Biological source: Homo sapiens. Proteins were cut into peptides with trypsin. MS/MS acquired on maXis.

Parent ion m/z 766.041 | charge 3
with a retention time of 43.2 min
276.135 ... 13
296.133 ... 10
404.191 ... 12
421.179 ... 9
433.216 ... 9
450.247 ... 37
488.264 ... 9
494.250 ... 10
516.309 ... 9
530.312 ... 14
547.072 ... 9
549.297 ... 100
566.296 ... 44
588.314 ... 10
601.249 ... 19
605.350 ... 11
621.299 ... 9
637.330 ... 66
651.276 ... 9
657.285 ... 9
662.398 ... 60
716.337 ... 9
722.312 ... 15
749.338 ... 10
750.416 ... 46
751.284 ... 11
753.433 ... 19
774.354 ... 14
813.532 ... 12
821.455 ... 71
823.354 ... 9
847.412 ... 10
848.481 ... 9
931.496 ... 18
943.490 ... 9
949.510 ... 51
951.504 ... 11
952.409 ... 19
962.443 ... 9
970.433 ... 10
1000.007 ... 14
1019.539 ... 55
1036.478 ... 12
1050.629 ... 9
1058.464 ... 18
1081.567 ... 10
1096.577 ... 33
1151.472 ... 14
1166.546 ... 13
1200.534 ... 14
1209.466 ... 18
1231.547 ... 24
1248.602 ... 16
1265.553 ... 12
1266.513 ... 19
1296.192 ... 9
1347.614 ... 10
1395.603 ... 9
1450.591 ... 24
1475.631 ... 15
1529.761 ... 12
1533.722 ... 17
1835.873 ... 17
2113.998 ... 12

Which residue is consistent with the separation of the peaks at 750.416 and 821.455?
Measured gap 71.039 versus residue mass 71.037: a match to alanine (A).

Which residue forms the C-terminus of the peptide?
It is lysine (K).

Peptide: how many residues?
21 residues in total.

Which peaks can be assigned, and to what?
- 566.296: y4
- 637.330: y5 +A
- 750.416: y6 +L
- 821.455: y7 +A
- 949.510: y8 +Q
- 1096.577: y9 +F
- 651.276: b7
- 722.312: b8 +A
- 823.354: b9 +T
- 970.433: b10 +F
- 1200.534: b12 +MV
- 1347.614: b13 +F
- 952.409: b10-H2O

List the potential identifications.
GGYGSTQATFMVFQALAQYQK
Assignment confidence: confident, 99%

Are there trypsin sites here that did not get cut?
Missed sites: 0.

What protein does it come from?
Complement C3 (C3, P01024), residues 1264 to 1284 (other genes whose proteins hold it: 1).